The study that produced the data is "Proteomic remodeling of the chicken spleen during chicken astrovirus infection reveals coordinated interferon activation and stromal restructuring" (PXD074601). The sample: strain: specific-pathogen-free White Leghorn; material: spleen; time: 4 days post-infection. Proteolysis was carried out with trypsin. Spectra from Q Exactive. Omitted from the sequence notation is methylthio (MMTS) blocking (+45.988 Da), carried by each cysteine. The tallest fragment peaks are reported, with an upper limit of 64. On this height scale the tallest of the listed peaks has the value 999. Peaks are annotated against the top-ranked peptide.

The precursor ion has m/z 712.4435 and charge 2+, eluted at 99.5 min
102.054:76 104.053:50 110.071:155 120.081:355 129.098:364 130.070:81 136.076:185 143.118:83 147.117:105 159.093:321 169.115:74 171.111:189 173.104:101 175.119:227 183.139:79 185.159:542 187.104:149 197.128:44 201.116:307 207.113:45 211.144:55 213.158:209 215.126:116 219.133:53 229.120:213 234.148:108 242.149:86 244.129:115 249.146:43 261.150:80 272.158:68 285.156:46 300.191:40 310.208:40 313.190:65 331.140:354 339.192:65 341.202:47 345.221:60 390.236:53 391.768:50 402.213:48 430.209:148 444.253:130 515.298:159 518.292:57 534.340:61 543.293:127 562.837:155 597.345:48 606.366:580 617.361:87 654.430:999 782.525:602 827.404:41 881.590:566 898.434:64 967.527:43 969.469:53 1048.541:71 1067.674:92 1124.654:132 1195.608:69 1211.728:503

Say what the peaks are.
| m/z | ion |
|---|---|
| 143.12 | IG-CO internal |
| 159.09 | immonium W |
| 171.11 | IG internal |
| 175.12 | y1 |
| 211.14 | PI internal |
| 213.16 | b2 |
| 244.13 | VSG internal |
| 300.19 | b3 |
| 331.14 | SGW internal |
| 345.22 | y3 |
| 391.77 | y7^2 |
| 430.21 | VSGW internal |
| 515.30 | a5 |
| 534.34 | y9^2 |
| 543.29 | b5 |
| 606.37 | y11^2 |
| 654.43 | y6 |
| 782.53 | y7 |
| 881.59 | y8 |
| 1067.67 | y9 |
| 1211.73 | y11 |

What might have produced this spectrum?
LVSGWVKPIVIGR (secure, 99%)
Probably mixed in: VEFSMNVVQGVSK/2 at m/z 712.36, with b2 229.12, y4 390.24, y5 518.29, y6 617.36, y10 1048.54, y11 1195.61